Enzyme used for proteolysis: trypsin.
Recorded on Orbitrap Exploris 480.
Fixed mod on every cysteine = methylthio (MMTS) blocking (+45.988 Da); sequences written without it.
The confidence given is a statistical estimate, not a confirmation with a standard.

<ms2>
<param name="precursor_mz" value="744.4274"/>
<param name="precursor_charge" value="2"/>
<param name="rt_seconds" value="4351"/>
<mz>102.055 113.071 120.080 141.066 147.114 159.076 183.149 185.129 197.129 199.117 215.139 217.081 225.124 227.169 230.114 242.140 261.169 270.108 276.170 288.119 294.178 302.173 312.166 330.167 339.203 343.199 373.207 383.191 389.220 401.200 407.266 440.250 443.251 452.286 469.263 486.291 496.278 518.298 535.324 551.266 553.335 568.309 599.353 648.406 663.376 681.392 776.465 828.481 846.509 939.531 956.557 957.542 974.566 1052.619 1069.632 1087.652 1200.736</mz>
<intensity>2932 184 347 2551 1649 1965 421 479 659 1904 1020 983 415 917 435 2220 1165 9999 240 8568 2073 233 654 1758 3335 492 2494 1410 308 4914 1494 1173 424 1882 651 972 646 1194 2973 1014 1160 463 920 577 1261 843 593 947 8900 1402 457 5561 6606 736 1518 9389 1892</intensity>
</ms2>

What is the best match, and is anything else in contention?
ASEILQTPIQLFK (99%)

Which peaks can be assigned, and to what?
{"E immonium": 102.055, "F immonium": 120.080, "b2-H2O": 141.066, "y1": 147.114, "b2": 159.076, "internal SE": 217.081, "internal QT": 230.114, "b3-H2O": 270.108, "y2-H2O": 276.170, "b3": 288.119, "y2": 294.178, "internal SEI": 330.167, "internal PIQ": 339.203, "internal LQT": 343.199, "a4": 373.207, "b4-H2O": 383.191, "internal QLF": 389.220, "b4": 401.200, "y3": 407.266, "internal LQTP": 440.250, "internal SEIL": 443.251, "internal PIQL": 452.286, "b5-H2O": 496.278, "y4-NH3": 518.298, "y4": 535.324, "internal PIQLF": 599.353, "y5": 648.406, "y7": 846.509, "y8-H2O": 956.557, "y8-NH3": 957.542, "y8": 974.566, "y9-H2O": 1069.632, "y9": 1087.652, "y10": 1200.736}

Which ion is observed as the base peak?
m/z 270.108 is identified as b3-H2O, representing the first 3 residues (ASE), charge 1+ after loss of water.

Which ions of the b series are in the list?
b2, b3 and b4.